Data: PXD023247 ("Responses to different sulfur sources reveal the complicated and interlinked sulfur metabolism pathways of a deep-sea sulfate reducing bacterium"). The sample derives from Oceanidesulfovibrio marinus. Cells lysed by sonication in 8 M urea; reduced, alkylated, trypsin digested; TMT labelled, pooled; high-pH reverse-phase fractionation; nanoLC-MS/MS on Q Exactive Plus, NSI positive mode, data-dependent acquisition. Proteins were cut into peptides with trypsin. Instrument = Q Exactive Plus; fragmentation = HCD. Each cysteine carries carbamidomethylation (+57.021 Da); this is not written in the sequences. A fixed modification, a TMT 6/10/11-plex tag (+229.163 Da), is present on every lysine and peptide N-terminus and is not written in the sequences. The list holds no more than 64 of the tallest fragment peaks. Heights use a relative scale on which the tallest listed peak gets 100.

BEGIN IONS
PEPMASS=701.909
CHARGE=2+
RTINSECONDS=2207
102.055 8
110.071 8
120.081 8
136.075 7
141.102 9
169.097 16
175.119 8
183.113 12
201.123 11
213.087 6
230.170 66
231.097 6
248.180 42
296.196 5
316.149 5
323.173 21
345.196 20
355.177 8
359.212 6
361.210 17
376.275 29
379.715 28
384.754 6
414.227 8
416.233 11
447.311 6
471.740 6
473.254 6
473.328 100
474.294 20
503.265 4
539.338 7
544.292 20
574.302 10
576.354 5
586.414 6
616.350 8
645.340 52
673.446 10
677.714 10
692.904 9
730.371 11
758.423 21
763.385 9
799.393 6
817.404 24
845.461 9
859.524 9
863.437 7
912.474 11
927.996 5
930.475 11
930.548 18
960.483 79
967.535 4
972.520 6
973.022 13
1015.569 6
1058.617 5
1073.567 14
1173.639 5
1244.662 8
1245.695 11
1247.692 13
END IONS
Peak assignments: 376.275 = y(1) +K, 473.328 = y(2) +P, 586.414 = y(3) +I, 673.446 = y(4) +S, 859.524 = y(5) +W, 1058.617 = y(8) +AGA, 345.196 = b(1) +D, 416.233 = b(2) +A, 473.254 = b(3) +G, 544.292 = b(4) +A, 730.371 = b(5) +W, 817.404 = b(6) +S, 799.393 = b(6)-H2O, 912.474 = b(7)-H2O, 692.904 = precursor-H2O²⁺, 230.170 = intact tag
Peptide call: DAGAWSIPK [confident]
Monoisotopic mass: 1401.8022 Da
Explained intensity: 36%
Cleavages seen: 8 of 8
Residues the ladder does not order: none